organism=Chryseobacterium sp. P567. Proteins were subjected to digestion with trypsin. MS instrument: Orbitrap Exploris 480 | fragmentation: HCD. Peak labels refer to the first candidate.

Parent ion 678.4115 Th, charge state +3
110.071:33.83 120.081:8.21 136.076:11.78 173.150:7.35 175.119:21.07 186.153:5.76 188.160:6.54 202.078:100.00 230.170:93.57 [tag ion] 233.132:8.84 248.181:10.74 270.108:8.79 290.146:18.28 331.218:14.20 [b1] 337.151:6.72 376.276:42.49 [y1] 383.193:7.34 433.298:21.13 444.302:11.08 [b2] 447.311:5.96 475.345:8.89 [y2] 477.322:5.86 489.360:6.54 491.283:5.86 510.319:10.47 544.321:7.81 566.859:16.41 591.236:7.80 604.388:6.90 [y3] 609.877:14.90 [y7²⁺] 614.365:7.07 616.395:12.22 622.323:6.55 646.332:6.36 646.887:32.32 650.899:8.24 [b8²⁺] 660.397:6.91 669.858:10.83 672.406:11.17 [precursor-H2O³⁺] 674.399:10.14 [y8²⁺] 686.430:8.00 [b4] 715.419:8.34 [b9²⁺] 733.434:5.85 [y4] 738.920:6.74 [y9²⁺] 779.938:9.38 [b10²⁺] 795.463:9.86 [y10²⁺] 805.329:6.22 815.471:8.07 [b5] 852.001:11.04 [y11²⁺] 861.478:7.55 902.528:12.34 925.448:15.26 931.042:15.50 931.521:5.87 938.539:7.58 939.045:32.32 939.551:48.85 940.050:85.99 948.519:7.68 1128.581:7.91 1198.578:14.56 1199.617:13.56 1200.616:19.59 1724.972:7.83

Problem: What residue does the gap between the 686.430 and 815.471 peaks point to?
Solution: The gap equals 129.041 and corresponds to glutamate (E), which has a residue mass of 129.043.

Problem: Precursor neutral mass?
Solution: Evaluating 3 × (m/z − 1.00728) gives 2032.213 Da.

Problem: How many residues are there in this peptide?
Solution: It has 12 residues.

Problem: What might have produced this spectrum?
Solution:
1) [+229.1629]-TILEEGAK[+229.1629]EEVK[+229.1629], probability 90%

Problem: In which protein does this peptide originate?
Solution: Enoyl-CoA hydratase/isomerase family protein (EU348_20125, A0A411DSQ5, Chryseobacterium indologenes), residues 37 to 48.

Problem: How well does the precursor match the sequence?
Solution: Compared with the calculated m/z (678.4081), the error amounts to +5.0 ppm.

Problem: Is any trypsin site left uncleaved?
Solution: The number of missed sites is 1: after K8.